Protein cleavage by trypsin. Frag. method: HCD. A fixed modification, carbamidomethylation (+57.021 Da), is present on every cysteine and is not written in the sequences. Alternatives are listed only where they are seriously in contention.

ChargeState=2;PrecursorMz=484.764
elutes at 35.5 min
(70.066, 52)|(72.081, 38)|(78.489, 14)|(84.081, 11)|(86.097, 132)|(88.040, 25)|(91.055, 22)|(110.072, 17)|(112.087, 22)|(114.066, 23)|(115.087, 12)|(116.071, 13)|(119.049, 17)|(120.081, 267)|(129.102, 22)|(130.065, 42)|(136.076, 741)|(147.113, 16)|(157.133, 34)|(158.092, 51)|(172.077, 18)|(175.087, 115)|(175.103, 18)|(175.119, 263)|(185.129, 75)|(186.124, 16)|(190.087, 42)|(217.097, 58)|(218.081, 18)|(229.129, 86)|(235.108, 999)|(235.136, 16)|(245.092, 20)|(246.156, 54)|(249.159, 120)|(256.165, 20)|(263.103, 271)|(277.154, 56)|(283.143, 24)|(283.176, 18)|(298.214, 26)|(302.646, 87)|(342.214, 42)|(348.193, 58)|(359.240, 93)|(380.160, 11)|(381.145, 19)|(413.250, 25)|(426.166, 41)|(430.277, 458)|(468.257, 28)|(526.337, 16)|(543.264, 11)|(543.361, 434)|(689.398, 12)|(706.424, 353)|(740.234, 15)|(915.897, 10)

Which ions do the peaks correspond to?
{"86.097": "immonium L/I", "88.040": "a1", "112.087": "immonium R-NH3", "120.081": "immonium F", "136.076": "immonium Y", "157.133": "internal LA-CO", "158.092": "y1-NH3", "175.119": "y1", "185.129": "internal LA", "229.129": "y2-NH3", "235.108": "a2", "245.092": "b2-H2O", "246.156": "y2", "249.159": "internal YL-CO", "256.165": "internal ALA", "263.103": "b2", "277.154": "internal YL", "298.214": "internal LAL", "342.214": "y3-NH3", "348.193": "internal YLA", "359.240": "y3", "413.250": "y4-NH3", "426.166": "b3", "430.277": "y4", "526.337": "y5-NH3", "543.361": "y5", "689.398": "y6-NH3", "706.424": "y6"}

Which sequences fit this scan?
- DFYLALAR, probability 99%